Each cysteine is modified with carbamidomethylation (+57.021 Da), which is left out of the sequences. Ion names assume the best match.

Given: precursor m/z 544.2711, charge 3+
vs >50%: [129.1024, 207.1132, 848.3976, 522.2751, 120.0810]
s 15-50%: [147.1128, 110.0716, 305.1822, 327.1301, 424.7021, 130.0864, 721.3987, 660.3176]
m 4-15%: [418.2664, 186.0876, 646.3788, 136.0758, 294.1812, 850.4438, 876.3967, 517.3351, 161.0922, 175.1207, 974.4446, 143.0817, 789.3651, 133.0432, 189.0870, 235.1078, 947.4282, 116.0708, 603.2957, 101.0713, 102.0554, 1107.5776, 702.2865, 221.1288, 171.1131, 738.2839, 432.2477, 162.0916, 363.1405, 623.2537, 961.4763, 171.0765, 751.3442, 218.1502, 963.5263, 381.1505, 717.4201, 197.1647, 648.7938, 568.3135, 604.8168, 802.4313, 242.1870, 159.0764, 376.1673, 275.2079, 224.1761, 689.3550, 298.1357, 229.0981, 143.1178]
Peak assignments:
147.1128  y1 +K
275.2079  y2 +K
721.3987  y6
850.4438  y7 +E
963.5263  y8 +L
1107.5776  y10 +GS
604.8168  y11^2 +T
235.1078  b2 +SF
129.1024  y1-18
130.0864  y1-17
207.1132  a2
101.0713  imm(Q)
102.0554  imm(E)
120.0810  imm(F)
Proposed sequence: SFSTTGSLEGQNFKK, 0.98
Modifications: none | Chemical formula: C71H111N19O25 | Theoretical neutral mass: 1629.7999 Da | Mass error: -5.1 ppm | Explained intensity: 39% | Cleavages seen: 8 of 14

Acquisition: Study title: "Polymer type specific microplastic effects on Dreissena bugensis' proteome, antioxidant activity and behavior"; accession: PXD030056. The sample comes from Dreissena rostriformis bugensis. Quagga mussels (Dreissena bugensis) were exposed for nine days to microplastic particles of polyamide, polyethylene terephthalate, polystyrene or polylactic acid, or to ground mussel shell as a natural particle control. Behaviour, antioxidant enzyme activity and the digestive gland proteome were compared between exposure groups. Conditions of this sample: material: digestive gland. Proteins were cut into peptides with trypsin. Mass spectrometer: Q Exactive HF-X.